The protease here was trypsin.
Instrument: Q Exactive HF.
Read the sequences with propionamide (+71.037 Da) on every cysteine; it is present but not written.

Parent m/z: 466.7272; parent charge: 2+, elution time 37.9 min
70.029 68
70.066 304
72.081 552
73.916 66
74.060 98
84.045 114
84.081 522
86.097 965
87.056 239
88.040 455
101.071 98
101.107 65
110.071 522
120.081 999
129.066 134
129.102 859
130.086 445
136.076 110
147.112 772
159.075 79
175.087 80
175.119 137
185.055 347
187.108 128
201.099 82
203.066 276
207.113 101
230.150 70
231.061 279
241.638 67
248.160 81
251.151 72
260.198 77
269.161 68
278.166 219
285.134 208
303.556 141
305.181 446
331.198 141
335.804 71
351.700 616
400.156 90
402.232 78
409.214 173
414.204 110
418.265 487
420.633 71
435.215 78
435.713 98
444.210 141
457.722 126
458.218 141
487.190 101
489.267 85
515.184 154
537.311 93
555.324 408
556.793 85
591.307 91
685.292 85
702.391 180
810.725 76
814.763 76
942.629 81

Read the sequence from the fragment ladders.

Precursor at m/z 466.7272 and 2+, hence neutral mass 931.440 Da.

Here is the y series, read from the C-terminus and starting from water plus a proton (19.018):
y1 147.112: +128.094 = K
y2 248.160: +101.048 = T
y3 305.181: +57.021 = G
y4 418.265: +113.084 = L/I
y5 555.324: +137.059 = H
y6 702.391: +147.067 = F
Interval from the last y ion to the full peptide (MH+): 230.06 = perhaps D + D

b series from the N-terminal end, starting value H+ (1.007):
b2 231.061: +230.054 = perhaps D + D
b4 515.184: +284.123 = a gap (could be F + H, in either order)
b6 685.292: +170.108 = a gap (could be A + V, or G + L/I, in either order)
Last b ion to MH+ minus water: 229.14 = a gap (could be K + T, in either order)

From these steps alone: (230.054 Da)FHLGTK. Read L as L or I.

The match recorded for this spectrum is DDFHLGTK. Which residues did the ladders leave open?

DD accounts for the 230.054 gap (calc. 230.054).
The peptide's calculated mass is 931.440 Da.

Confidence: almost certain, 99%
Labelled peaks: 74.06 is immonium T, 84.08 is immonium K-NH3, 86.10 is immonium L/I, 88.04 is a1, 101.11 is immonium K, 110.07 is immonium H, 120.08 is immonium F, 129.10 is y1-H2O, 130.09 is y1-NH3, 147.11 is y1, 159.08 is internal GT, 203.07 is a2, 230.15 is y2-H2O, 231.06 is b2, 248.16 is y2, 251.15 is internal HL, 269.16 is y5-H2O++, 278.17 is y5++, 285.13 is internal FH, 305.18 is y3, 351.70 is y6++, 409.21 is y7++, 418.27 is y4, 457.72 is precursor-H2O++, 458.22 is precursor-NH3++, 487.19 is a4, 515.18 is b4, 537.31 is y5-H2O, 555.32 is y5, 685.29 is b6, 702.39 is y6